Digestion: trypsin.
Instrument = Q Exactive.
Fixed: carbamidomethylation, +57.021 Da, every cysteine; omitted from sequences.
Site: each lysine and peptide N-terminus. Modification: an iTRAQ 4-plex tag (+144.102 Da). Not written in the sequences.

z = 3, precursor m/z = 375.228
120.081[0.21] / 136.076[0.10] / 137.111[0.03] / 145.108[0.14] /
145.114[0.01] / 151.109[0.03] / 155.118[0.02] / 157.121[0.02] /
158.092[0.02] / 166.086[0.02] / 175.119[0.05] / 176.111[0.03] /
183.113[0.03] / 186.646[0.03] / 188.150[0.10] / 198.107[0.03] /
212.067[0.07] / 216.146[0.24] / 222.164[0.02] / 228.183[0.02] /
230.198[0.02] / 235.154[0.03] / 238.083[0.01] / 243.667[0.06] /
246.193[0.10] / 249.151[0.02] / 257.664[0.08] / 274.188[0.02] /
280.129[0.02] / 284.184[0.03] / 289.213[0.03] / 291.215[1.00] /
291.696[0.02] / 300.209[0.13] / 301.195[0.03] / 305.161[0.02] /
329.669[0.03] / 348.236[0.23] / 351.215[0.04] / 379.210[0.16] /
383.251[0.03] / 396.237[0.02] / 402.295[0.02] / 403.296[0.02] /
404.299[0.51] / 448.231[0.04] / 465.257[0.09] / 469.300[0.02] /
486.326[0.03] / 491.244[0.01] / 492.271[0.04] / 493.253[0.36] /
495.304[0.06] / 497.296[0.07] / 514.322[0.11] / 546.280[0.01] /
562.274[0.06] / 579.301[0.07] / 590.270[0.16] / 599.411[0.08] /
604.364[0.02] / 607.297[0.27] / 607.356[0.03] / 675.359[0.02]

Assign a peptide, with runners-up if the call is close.
AYNNLIK, probability 98%

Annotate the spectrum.
immonium Y: 136.076
tag ion: 145.108
a1: 188.150
b1: 216.146
y1-NH3: 274.188
y1: 291.215
a2: 351.215
b2: 379.210
y2: 404.299
a3: 465.257
b3: 493.253
a4: 579.301
b4-NH3: 590.270
b4: 607.297

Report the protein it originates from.
Carnitine O-acetyltransferase (Crat, P47934), residues 262 to 268.